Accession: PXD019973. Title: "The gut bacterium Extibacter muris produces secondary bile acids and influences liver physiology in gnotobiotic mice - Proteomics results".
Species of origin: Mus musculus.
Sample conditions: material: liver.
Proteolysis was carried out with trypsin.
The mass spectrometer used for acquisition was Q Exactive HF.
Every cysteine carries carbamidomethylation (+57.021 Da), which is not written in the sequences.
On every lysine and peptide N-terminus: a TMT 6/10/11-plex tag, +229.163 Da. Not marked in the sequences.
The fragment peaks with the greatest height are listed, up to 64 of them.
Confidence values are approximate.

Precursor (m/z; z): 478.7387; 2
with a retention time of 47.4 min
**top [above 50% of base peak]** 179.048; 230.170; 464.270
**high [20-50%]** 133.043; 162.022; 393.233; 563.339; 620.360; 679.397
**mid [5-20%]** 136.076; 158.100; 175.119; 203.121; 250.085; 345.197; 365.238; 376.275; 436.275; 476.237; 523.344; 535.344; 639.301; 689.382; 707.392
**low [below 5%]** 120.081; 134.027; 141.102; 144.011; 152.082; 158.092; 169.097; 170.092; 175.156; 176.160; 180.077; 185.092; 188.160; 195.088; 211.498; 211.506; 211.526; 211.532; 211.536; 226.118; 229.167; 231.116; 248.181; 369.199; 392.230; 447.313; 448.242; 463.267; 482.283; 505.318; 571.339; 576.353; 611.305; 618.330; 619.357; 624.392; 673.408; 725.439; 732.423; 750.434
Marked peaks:
133.043 → imm C(cam)
136.076 → imm Y
179.048 → y1+
230.170 → cleaved tag
250.085 → y2+
365.238 → a1+
393.233 → b1+
436.275 → a2+
464.270 → b2+
535.344 → a3+
563.339 → b3+
620.360 → b4+
679.397 → a5+
689.382 → b5-H2O+
707.392 → b5+
Leading candidate: YAVGSAC
Probability: 0.98
Calculated monoisotopic mass: 955.4636 Da | Precursor mass error: -0.8 ppm | Intensity explained: 69% | Cleavages seen: 6 of 6 | Species: Mus musculus | Measured neutral mass: 955.463 Da | Order not shown by the fragments: none